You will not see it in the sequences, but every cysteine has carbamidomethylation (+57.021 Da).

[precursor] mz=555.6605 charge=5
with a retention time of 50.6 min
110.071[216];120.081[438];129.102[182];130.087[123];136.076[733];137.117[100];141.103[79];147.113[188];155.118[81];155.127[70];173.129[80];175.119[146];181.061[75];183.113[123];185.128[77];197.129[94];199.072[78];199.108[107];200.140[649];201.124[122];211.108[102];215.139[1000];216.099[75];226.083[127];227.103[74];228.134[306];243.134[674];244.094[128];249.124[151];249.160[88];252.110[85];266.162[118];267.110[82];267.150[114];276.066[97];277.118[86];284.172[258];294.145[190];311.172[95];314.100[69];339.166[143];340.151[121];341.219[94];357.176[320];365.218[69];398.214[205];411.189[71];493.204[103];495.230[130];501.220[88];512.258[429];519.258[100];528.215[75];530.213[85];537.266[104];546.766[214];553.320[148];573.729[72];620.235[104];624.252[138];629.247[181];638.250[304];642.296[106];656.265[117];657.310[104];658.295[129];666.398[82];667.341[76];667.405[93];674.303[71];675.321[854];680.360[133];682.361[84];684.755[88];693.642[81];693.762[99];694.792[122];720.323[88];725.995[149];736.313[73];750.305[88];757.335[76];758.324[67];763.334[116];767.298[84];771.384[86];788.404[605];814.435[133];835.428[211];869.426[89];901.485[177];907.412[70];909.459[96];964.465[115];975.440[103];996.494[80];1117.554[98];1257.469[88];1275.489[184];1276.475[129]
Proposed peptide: LENLEPEHEYKCDSEILYNNHK
Estimated probability: 99%
Mods: only the fixed ones | Formula: C120H180N32O42S | Calculated mass: 2773.2654 Da | Explained intensity: 57% | Cleavages seen: 13 of 21 | Species: Homo sapiens
Peak labels: 147.11 [y1] | 284.17 [y2] | 398.21 [y3] | 512.26 [y4] | 675.32 [y5] | 788.40 [y6] | 901.49 [y7] | 1117.55 [y9] | 975.44 [y15^2] | 693.64 [y16^3] | 726.00 [y17^3] | 243.13 [b2] | 357.18 [b3] | 129.10 [y1-H2O] | 130.09 [y1-NH3] | 266.16 [y2-H2O] | 495.23 [y4-NH3] | 658.30 [y5-NH3] | 771.38 [y6-NH3] | 339.17 [b3-H2O] | 340.15 [b3-NH3] | 763.33 [b12-NH3^2] | 215.14 [a2] | 199.11 [EP-CO internal] | 200.14 [NL-CO internal] | 216.10 [EN-CO internal] | 226.08 [EN-H2O internal] | 227.10 [EP internal] | 228.13 [NL internal] | 244.09 [EN internal] | 252.11 [NH internal] | 267.11 [EH internal] | 276.07 [CD internal] | 493.20 [EPEH internal] | 656.27 [PEHEY internal] | 110.07 [immonium H] | 136.08 [immonium Y]

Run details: The analysed material came from Homo sapiens. Conditions of this sample: clinical group: histologically normal; time: adult; material: B cells; extract: SDS-PAGE gel protein fractionation; method: gel fractionation, LTQ Orbitrap Elite; fraction: 04. Proteins were cut into peptides with trypsin. Acquired with HCD fragmentation.